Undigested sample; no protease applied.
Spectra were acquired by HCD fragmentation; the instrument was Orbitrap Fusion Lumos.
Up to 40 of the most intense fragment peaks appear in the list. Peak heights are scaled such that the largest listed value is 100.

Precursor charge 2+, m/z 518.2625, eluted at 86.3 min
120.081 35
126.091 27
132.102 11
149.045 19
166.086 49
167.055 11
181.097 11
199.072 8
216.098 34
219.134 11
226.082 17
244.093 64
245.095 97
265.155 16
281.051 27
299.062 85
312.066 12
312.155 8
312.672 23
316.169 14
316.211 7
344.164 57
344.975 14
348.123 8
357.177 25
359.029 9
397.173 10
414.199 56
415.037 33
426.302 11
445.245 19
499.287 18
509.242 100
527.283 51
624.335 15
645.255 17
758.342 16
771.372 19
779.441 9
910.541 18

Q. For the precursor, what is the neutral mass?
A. (m/z − 1.00728) × 2 = 1034.510 Da.

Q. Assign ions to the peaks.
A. y1+ = 166.09; y2+ = 265.16; y4+ = 509.24; b2+ = 244.09; b3+ = 357.18; b4+ = 414.20; b5+ = 527.28; b6+ = 624.34; b7+ = 771.37; y4-CH4SO+ = 445.25; b2-H2O+ = 226.08; b4-NH3+ = 397.17; a2+ = 216.10; a5+ = 499.29; int(PM[+15.9949]) = 245.10; int(PM[+15.9949]V) = 344.16; immonium F = 120.08

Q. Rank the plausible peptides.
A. NEIGIPM[+15.9949]VF
How sure: 0.99
Next best: n/a

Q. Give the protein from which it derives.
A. DNA-directed RNA polymerase I subunit RPA1 (POLR1A, O95602), residues 454 to 462.

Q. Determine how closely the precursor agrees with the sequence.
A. The deviation from the calculated m/z of 518.2626 is -0.2 ppm.